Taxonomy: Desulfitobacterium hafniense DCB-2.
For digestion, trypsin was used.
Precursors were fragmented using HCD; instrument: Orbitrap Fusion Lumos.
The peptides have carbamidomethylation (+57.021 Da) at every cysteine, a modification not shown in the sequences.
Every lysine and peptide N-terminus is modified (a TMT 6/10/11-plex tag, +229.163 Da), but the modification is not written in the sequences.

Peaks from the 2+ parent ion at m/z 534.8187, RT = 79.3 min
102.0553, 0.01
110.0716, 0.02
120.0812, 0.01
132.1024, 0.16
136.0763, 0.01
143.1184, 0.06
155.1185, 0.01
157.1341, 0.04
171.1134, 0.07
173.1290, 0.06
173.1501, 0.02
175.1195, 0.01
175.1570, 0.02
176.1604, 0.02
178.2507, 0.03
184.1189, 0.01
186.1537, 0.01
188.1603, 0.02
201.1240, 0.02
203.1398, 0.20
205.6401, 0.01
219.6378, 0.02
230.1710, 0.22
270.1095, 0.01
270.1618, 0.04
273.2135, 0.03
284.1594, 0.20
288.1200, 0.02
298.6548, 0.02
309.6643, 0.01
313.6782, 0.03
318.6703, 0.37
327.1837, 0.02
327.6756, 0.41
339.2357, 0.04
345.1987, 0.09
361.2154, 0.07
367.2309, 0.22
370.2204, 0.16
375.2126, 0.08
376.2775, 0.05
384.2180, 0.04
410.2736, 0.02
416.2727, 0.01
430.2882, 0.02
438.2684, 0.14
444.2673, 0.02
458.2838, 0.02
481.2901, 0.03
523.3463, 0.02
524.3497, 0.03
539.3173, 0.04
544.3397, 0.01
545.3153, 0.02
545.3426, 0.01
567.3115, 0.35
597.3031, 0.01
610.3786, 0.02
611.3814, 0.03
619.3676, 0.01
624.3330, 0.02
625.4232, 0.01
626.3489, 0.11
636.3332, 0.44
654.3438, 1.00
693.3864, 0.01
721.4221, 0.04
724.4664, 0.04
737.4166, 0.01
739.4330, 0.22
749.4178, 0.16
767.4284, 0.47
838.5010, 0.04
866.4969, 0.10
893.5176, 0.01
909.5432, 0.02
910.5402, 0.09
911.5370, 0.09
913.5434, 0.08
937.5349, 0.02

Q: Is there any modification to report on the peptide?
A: No, none to report.

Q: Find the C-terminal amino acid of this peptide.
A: That is leucine or isoleucine (L/I).

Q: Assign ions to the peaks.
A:
132.1024	y1 +L
203.1398	y2 +A
367.2309	b1 +H
438.2684	b2 +A
567.3115	b3 +E
654.3438	b4 +S
327.6756	b4^2
767.4284	b5 +I
384.2180	b5^2
866.4969	b6 +V
937.5349	b7 +A
636.3332	b4-H2O
318.6703	b4-H2O^2
749.4178	b5-H2O
375.2126	b5-H2O^2
339.2357	a1
410.2736	a2
539.3173	a3
626.3489	a4
739.4330	a5
838.5010	a6
909.5432	a7
143.1184	internal-VA-CO
171.1134	internal-VA
173.1290	internal-SI-CO
201.1240	internal-SI
270.1095	internal-AES-H2O
288.1200	internal-AES
102.0553	imm E
110.0716	imm H
230.1710	intact tag

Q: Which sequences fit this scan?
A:
1. HAESIVAL (prob. 99%)

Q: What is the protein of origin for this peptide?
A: Oxidoreductase domain protein (Dhaf_4503, B8FWK6), residues 19 to 26.

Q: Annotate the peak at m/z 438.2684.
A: What appears at m/z 438.2684 is b2, namely the first 2 residues (HA), charge 1+.

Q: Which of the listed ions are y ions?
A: y1 and y2.